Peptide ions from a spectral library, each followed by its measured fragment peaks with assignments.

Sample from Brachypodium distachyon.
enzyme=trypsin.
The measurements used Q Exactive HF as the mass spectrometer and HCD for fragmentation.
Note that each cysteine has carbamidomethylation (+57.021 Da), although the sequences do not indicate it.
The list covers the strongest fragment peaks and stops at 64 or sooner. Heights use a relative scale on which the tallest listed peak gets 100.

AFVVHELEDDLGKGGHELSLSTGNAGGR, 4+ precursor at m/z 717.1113
[110.072, 16] = H immonium
[120.081, 27] = F immonium
[129.102, 31]
[136.076, 19]
[147.113, 17]
[173.129, 11]
[175.119, 21] = y1+
[181.097, 14]
[191.118, 22] = a2+
[200.140, 6]
[201.123, 18]
[215.139, 8]
[219.113, 38] = b2+
[228.135, 7]
[229.118, 7]
[233.165, 6]
[250.120, 11]
[258.161, 7]
[267.109, 8]
[268.130, 18]
[289.163, 10] = y3+
[294.181, 17]
[302.635, 16]
[318.182, 33] = b3+
[321.193, 9]
[339.204, 10]
[349.188, 28]
[351.203, 77]
[360.197, 10] = y4+
[367.197, 18]
[406.210, 8]
[424.219, 100]
[450.271, 31]
[474.243, 11] = y5+
[479.264, 8] = int. VHEL
[531.263, 41] = y6+
[537.305, 50]
[543.293, 32]
[554.304, 7] = b5+
[571.287, 28]
[608.340, 38]
[611.964, 12] = b17+++
[632.310, 34] = y7+
[672.668, 17]
[678.346, 7] = y14++
[678.672, 10] = b19+++
[683.339, 16] = b6+
[699.392, 28]
[707.355, 10]
[719.343, 73] = y8+
[766.377, 8]
[832.430, 22] = y9+
[836.402, 7]
[852.927, 10] = b16++
[861.429, 6]
[905.385, 10]
[917.447, 9] = b17++
[919.459, 36] = y10+
[957.518, 19]
[1032.540, 8] = y11+
[1038.493, 8]
[1135.544, 7]
[1155.528, 14] = b10+
[1156.548, 8] = y23++
Est. probability: 0.99

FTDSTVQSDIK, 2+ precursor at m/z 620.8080
[110.072, 9]
[120.081, 100] = F immonium
[129.102, 34] = y1-H2O+
[130.087, 14] = y1-NH3+
[136.076, 7]
[143.118, 5]
[147.113, 22] = y1+
[155.082, 3]
[158.092, 3]
[171.077, 4] = int. ST-H2O
[171.113, 4]
[173.129, 4] = int. TV-CO
[175.120, 22]
[176.107, 52]
[185.091, 4]
[185.165, 16]
[186.091, 6]
[189.087, 4] = int. ST
[201.123, 4] = int. TV
[213.160, 5]
[215.196, 6]
[215.222, 3]
[217.081, 5] = int. TD
[221.129, 49] = a2+
[226.155, 4]
[228.135, 3] = int. VQ
[231.114, 10] = b2-H2O+
[240.135, 3]
[244.166, 29]
[249.124, 18] = b2+
[260.197, 18] = y2+
[270.146, 3]
[277.118, 3]
[286.104, 6] = int. TDS-H2O
[304.113, 4] = int. TDS
[331.125, 6] = int. QSD
[345.228, 4]
[346.140, 8] = b3-H2O+
[364.151, 5] = b3+
[375.224, 3] = y3+
[385.172, 4]
[462.257, 13] = y4+
[476.263, 3]
[523.289, 4]
[531.241, 4]
[556.332, 3]
[572.309, 3] = y5-H2O+
[573.291, 6] = y5-NH3+
[590.315, 15] = y5+
[591.307, 3]
[603.337, 3]
[616.335, 3]
[627.295, 3]
[689.384, 12] = y6+
[690.396, 4]
[748.381, 3]
[772.427, 4] = y7-H2O+
[790.431, 11] = y7+
[877.465, 16] = y8+
[939.502, 4]
[974.481, 4] = y9-H2O+
[992.492, 35] = y9+
[1075.532, 3] = y10-H2O+
[1093.540, 12] = y10+
Est. probability: 0.99

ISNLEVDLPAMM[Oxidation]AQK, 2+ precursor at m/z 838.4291
[110.072, 12]
[120.081, 54]
[129.102, 37] = y1-H2O+
[130.087, 12] = y1-NH3+
[136.076, 15]
[147.113, 28] = y1+
[159.092, 13]
[171.113, 14]
[173.129, 12] = a2+
[175.120, 22]
[183.114, 11] = b2-H2O+
[200.139, 24]
[201.105, 9]
[201.124, 18] = b2+
[202.082, 23]
[203.118, 8]
[205.098, 10]
[228.134, 33]
[229.118, 8]
[230.115, 13]
[243.135, 18]
[251.122, 11]
[270.145, 8]
[277.156, 10]
[297.156, 33] = b3-H2O+
[302.652, 53]
[315.166, 80] = b3+
[318.183, 8]
[346.209, 14] = y3+
[357.177, 15] = int. NLE
[399.183, 8]
[400.257, 30] = a4+
[426.197, 9]
[427.183, 16]
[428.253, 19] = b4+
[429.246, 12] = y4-CH4SO+
[444.210, 34] = int. SNLE
[447.173, 9] = int. PAMM[Oxidation]
[478.193, 11]
[493.247, 13] = y4+
[512.272, 9]
[518.208, 9] = int. PAMM[Oxidation]A
[540.267, 9] = b5-NH3+
[543.279, 15]
[557.292, 14] = b5+
[624.283, 9] = y5+
[646.270, 11] = int. PAMM[Oxidation]AQ
[721.244, 11]
[728.376, 51] = y7-CH4SO+
[771.386, 10] = b7+
[792.376, 100] = y7+
[829.450, 14]
[841.457, 12] = y8-CH4SO+
[905.454, 24] = y8+
[939.445, 8]
[956.487, 20] = y9-CH4SO+
[1020.480, 44] = y9+
[1022.478, 9]
[1055.552, 26] = y10-CH4SO+
[1119.556, 36] = y10+
[1121.548, 10]
[1184.588, 17]
[1248.600, 24] = y11+
[1249.587, 15]
Est. probability: 0.95

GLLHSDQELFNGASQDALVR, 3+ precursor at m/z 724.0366
[110.072, 9] = H immonium
[120.081, 100] = F immonium
[129.102, 18]
[136.076, 6]
[143.118, 8] = a2+
[147.113, 7]
[157.134, 8] = int. AL-CO
[171.113, 5] = b2+
[172.072, 10] = int. NG
[175.119, 38] = y1+
[185.128, 7] = int. AL
[198.087, 5] = int. SQ-H2O
[216.098, 6] = int. SQ
[233.164, 7]
[243.108, 5] = int. NGA
[244.166, 4]
[262.119, 12] = int. FN
[272.172, 17]
[274.187, 13] = y2+
[300.154, 10] = int. DAL
[302.665, 8]
[313.186, 6]
[319.141, 9] = int. FNG
[345.155, 10]
[387.272, 11] = y3+
[393.262, 4] = a4+
[421.256, 8] = b4+
[440.709, 8] = b8++
[458.308, 31] = y4+
[497.251, 5] = b9++
[550.280, 8]
[573.336, 30] = y5+
[597.231, 4]
[623.315, 8] = b6+
[640.337, 4]
[656.302, 7]
[684.361, 5] = y6-NH3+
[701.395, 23] = y6+
[710.311, 7]
[751.370, 13] = b7+
[771.401, 5] = y7-NH3+
[773.414, 10]
[788.426, 79] = y7+
[852.416, 6] = a8+
[859.464, 20] = y8+
[862.400, 7] = b8-H2O+
[879.415, 5]
[880.417, 61] = b8+
[904.454, 6]
[916.486, 42] = y9+
[918.476, 5]
[965.493, 6]
[975.479, 5]
[993.500, 45] = b9+
[996.489, 5]
[1013.501, 13] = y10-NH3+
[1018.495, 6]
[1020.517, 9]
[1030.530, 36] = y10+
[1140.562, 11] = b10+
[1142.547, 4]
[1160.567, 12] = y11-NH3+
[1177.600, 11] = y11+
[1264.553, 6]
Est. probability: 0.99

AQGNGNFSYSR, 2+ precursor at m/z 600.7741
[110.072, 21]
[115.087, 5]
[119.082, 12]
[120.081, 9] = F immonium
[127.087, 14]
[128.094, 5]
[129.066, 6]
[129.103, 65]
[130.087, 9]
[136.076, 17] = Y immonium
[141.066, 5]
[147.113, 19]
[155.082, 9]
[157.133, 7]
[158.093, 13] = y1-NH3+
[166.050, 18]
[167.081, 16]
[171.112, 8]
[175.119, 38] = y1+
[183.077, 41] = b2-NH3+
[186.087, 17] = int. QG
[195.075, 7]
[199.108, 5]
[200.103, 43] = b2+
[212.103, 7]
[214.798, 8]
[216.522, 6]
[216.544, 6]
[223.155, 7]
[230.114, 13]
[240.098, 11] = b3-NH3+
[240.134, 6]
[243.109, 14]
[251.151, 6]
[257.124, 8] = b3+
[258.109, 7]
[262.151, 15] = y2+
[267.115, 5]
[272.172, 10]
[291.158, 18]
[302.645, 6]
[339.167, 5]
[356.192, 7]
[388.171, 8]
[425.216, 14] = y3+
[512.247, 33] = y4+
[547.734, 6]
[556.247, 9] = y10-H2O++
[574.742, 6]
[583.248, 8]
[659.315, 21] = y5+
[731.401, 6]
[773.359, 9] = y6+
[775.338, 13]
[830.379, 22] = y7+
[861.424, 7]
[893.348, 12]
[911.356, 13]
[943.547, 6]
[944.411, 16]
[973.441, 35]
[984.421, 16] = y9-NH3+
[1001.444, 100] = y9+
[1112.483, 7] = y10-NH3+
Est. probability: 0.99